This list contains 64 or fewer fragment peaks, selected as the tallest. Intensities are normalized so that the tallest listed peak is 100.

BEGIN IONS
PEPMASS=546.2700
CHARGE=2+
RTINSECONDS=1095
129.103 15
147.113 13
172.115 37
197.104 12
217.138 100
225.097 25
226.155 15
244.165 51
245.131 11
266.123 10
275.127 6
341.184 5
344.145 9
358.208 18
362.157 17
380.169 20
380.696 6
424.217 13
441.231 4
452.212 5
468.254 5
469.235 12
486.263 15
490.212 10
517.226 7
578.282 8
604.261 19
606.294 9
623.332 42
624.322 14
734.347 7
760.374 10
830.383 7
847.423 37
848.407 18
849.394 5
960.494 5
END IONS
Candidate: MISHHQNPK
Posterior probability: 0.90
Modifications: none; Mass error: -8.0 ppm; Share of listed intensity explained: 82%; Bonds covered: 8 of 8; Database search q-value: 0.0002; From protein: NADH-ubiquinone oxidoreductase chain 2 (ND2, Q5UAJ8); Order taken from the database: none
Interpreted peaks:
mz,ion
147.113,y1 +K
244.165,y2 +P
358.208,y3 +N
486.263,y4 +Q
623.332,y5 +H
760.374,y6 +H
380.696,y6++
847.423,y7 +S
424.217,y7++
960.494,y8 +I
245.131,b2 +MI
606.294,b5 +SHH
734.347,b6 +Q
129.103,y1-H2O
226.155,y2-H2O
341.184,y3-NH3
468.254,y4-H2O
469.235,y4-NH3
830.383,b7-H2O
217.138,a2
197.104,int SH-CO
225.097,int SH
266.123,int HQ
275.127,int HH
344.145,int SHH-H2O
362.157,int SHH
380.169,int HQN
490.212,int SHHQ
517.226,int HHQN

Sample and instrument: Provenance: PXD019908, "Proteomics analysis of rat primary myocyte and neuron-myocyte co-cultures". The origin of the sample is Rattus norvegicus. Sample details: material: neonatal cardiomyocyte and sympathetic neuron co-culture cells; treatment: co-culture with sympathetic stellate neurons. The peptides result from digestion with trypsin. Instrument for these spectra: Q Exactive.